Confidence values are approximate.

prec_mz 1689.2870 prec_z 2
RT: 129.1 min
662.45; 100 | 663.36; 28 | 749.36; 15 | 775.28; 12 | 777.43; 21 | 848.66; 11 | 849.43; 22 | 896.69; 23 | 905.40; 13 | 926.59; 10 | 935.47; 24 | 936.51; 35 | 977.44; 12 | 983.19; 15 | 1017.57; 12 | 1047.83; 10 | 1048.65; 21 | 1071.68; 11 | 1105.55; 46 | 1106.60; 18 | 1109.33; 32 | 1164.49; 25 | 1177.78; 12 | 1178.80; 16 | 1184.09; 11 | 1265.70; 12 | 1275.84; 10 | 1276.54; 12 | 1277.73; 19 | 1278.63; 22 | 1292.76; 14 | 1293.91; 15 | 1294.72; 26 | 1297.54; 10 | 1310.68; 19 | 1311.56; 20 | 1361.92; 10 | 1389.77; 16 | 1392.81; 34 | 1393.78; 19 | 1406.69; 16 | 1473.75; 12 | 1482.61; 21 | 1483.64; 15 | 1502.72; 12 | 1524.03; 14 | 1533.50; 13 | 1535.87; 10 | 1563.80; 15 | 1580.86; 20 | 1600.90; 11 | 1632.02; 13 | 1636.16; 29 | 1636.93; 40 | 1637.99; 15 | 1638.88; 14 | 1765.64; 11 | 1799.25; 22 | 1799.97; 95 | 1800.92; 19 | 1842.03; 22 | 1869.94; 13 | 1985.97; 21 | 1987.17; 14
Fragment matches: [(662.45, "y6"), (777.43, "y7 +D"), (935.47, "y9 +SA"), (1048.65, "y10 +L"), (1105.55, "y11 +G"), (1277.73, "y13 +TA"), (1392.81, "y14 +D"), (977.44, "b9"), (1310.68, "b12 +GEF"), (1799.97, "b17"), (1985.97, "b18 +W"), (1636.93, "y31-H2O^2+"), (1017.57, "b10-NH3"), (1292.76, "b12-H2O"), (848.66, "y8 or a8"), (1389.77, "b13-H2O or y26^2+"), (663.36, "y6 13C"), (1106.60, "y11 13C"), (1393.78, "y14 13C"), (1800.92, "b17 13C")]
What it could be:
#1 SVQTPSYLTGEFPGDYGWDTAGLSADPEAFAK (0.90)
Modified residues: none
Molecular formula: C153H217N35O52
Calculated mass: 3376.5412 Da
Mass error: +5.4 ppm
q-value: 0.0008
Species: Arabidopsis thaliana
Measured neutral mass: 3376.559 Da
Peptide ends: one end was not made by the enzyme

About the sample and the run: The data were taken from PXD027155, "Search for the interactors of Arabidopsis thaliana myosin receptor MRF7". The sample analysed here came from Arabidopsis thaliana. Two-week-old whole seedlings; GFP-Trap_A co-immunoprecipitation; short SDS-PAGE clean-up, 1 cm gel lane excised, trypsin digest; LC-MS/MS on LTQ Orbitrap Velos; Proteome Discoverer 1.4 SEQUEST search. The sample: strain: Col-0; material: whole seedlings; genotype: overexpression of GFP-MRF7; treatment: GFP-Trap pull-down; time: 2 weeks; medium: half-strength MS agar; extract: GFP-Trap co-immunoprecipitate, in-gel trypsin digest. The protein sample was treated with trypsin for digestion. The peptide ions were fragmented by CID; the mass spectrometer was LTQ Orbitrap Velos. MS2 resolution: low (0.5 m/z tolerance).